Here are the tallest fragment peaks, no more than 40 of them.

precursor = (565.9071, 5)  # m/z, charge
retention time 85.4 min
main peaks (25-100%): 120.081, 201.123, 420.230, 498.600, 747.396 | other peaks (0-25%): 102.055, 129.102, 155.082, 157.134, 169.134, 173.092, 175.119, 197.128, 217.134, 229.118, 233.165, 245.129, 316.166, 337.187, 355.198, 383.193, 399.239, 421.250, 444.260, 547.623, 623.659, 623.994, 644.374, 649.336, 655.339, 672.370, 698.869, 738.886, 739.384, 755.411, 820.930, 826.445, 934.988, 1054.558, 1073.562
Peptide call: EATVKPFAIDIFPVTNKDFRDFVR, 90%
Elemental formula: C132H201N33O36
Mass error: +2.8 ppm
Intensity explained: 89%
Backbone bonds with an ion: 7 of 23
Organism: Homo sapiens
Measured neutral mass: 2824.499 Da
Order not fixed by the main ion series: E1-I9, D10-I11, T15-D18, F19-V23
Fragment matches:
175.119  y1+ +R
420.230  y6++
649.336  y10++
698.869  y11++ +V
747.396  y12++ +P
498.600  y12+++
820.930  y13++ +F
547.623  y13+++
934.988  y15++ +DI
623.659  y15+++
738.886  y12-NH3++
383.193  b4-H2O+
755.411  b7-H2O+
826.445  b8-H2O+
1054.558  b10-H2O+
102.055  a1+
173.092  a2+
169.134  int(PV-CO)
197.128  int(PV)
201.123  int(TV)
217.134  int(PF-CO)
229.118  int(ID)
245.129  int(PF)
316.166  int(PFA)
444.260  int(KPFA)
655.339  int(PVTNKD)
120.081  immonium F
623.994  y15+++ iso1
739.384  y12-NH3++ iso1

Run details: Species sampled: Homo sapiens. Experimental condition: extract: whole proteome; method: triplex SILAC (light/medium/heavy), basic reversed-phase fractionation, Q Exactive; silac mix: light DMSO, medium lenalidomide 1 uM, heavy lenalidomide 10 uM; fraction: 06. Cleaved with trypsin. Fragmentation: HCD.